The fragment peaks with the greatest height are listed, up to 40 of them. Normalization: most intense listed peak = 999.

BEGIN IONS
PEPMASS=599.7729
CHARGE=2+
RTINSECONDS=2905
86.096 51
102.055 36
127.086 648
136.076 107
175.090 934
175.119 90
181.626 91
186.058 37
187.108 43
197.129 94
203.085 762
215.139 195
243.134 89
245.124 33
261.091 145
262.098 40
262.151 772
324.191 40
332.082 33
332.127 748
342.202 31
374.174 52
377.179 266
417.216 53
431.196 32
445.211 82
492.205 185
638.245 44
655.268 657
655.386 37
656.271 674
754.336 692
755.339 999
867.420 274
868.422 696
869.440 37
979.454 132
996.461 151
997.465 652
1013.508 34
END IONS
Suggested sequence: AMEIVYDDSR
Certainty: firm, 99%
PTMs: none | Monoisotopic mass: 1197.5336 Da | Matched intensity: 60% | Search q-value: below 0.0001 | Residues the ladder does not order: A1-M2
Peak annotations: 86.096 = imm L/I | 102.055 = imm E | 136.076 = imm Y | 175.090 = a2+ | 175.119 = y1+ | 203.085 = b2+ | 215.139 = int. EI-CO | 243.134 = int. EI | 245.124 = y2-NH3+ | 261.091 = int. ME | 262.151 = y2+ | 324.191 = int. EIV-H2O | 332.127 = b3+ | 342.202 = int. EIV | 374.174 = int. MEI | 377.179 = y3+ | 417.216 = a4+ | 445.211 = b4+ | 492.205 = y4+ | 638.245 = y5-NH3+ | 655.268 = y5+ | 754.336 = y6+ | 867.420 = y7+ | 996.461 = y8+

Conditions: The sample was sourced from Arabidopsis thaliana. Sample details: genotype: DCS2 overexpression (YFP tag); treatment: immunoprecipitation bait DCS2 (YFP tag). The protease used was trypsin. The fragmentation method was HCD, and the measurements were made on Orbitrap Fusion.